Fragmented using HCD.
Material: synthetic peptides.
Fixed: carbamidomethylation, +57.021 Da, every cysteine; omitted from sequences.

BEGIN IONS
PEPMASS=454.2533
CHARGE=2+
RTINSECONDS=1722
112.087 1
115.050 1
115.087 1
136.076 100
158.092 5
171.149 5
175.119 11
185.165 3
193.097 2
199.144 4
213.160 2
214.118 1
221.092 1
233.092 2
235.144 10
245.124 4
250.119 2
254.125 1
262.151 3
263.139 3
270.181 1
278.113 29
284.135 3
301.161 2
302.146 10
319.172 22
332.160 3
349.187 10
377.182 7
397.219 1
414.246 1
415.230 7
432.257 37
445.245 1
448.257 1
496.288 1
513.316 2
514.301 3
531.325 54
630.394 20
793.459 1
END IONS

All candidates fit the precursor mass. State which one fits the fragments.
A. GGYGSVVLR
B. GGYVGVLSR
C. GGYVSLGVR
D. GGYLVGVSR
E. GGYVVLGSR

Choice E, GGYVVLGSR. The counts of b and y ions that match are 5 for A, 8 for B, 7 for C, 6 for D and 10 for E.

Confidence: confident
Identified fragments: {"136.076": "immonium Y", "531.325": "y5", "432.257": "y4", "278.113": "b3", "319.172": "y3", "630.394": "y6", "175.119": "y1", "302.146": "y3-NH3", "235.144": "internal-YV-CO", "349.187": "a4", "415.230": "y4-NH3", "377.182": "b4", "158.092": "y1-NH3", "171.149": "internal-VV-CO", "245.124": "y2-NH3", "199.144": "internal-VV", "185.165": "internal-VL-CO", "263.139": "internal-YV", "514.301": "y5-NH3", "262.151": "y2", "213.160": "internal-VL", "250.119": "a3", "193.097": "internal-GY-CO", "513.316": "y5-H2O", "301.161": "y3-H2O", "221.092": "internal-GY", "414.246": "y4-H2O", "270.181": "internal-VLG", "112.087": "immonium R-NH3", "115.050": "b2", "793.459": "y7", "445.245": "precursor-H2O^2"}